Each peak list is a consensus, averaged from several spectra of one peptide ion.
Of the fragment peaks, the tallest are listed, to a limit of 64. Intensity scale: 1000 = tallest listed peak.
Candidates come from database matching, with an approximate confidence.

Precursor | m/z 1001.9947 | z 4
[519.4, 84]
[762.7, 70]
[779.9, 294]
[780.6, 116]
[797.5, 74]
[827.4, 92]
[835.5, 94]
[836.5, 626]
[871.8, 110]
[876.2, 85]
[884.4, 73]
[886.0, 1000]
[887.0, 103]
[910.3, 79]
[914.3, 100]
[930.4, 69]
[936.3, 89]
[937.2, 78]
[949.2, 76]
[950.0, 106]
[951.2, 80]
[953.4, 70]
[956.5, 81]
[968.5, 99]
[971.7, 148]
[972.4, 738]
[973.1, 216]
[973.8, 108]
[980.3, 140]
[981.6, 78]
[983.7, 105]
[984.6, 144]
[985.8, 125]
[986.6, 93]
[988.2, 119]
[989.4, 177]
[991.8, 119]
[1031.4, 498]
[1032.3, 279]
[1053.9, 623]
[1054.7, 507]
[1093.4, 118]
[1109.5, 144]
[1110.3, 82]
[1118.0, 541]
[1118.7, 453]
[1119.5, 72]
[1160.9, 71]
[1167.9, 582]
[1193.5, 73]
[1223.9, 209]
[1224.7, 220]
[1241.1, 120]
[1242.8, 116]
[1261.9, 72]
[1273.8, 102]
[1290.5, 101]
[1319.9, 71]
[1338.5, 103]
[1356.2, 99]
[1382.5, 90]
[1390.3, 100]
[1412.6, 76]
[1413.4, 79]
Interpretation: [+304.2054]-DVDYSSGDVC[+57.0215]GVLVQYPGTEGEVLDYGEFVK[+304.2054]
Reliability: high, 90%
PTMs: an iTRAQ 8-plex tag on the N-terminus, carbamidomethylation on C10 and an iTRAQ 8-plex tag on K31
Formula: C164[13C]14H270N40[15N]2O60S
Monoisotopic mass: 4003.9499 Da
Organism: Arabidopsis thaliana
Stretches of unproven order: D1-V2, D3-Y4, S6-V9, C10-G11, V12-L13, P17-E20, G21-K31
Identified fragments: {"y11++": 780.6, "y15++": 972.4, "y16++": 1053.9, "y17++": 1118.0, "y18++": 1167.9, "y20++": 1273.8, "y22++": 1382.5, "b2+": 519.4, "b4+": 797.5, "b5+": 884.4, "b13++": 836.5, "b14++": 886.0, "b15++": 950.0, "b16++": 1031.4, "b6-H2O+": 953.4, "b20++ or y19++": 1223.9}

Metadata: Organism of origin: Arabidopsis thaliana. Fragmentation = CID. Fragment tolerance: 0.5 m/z.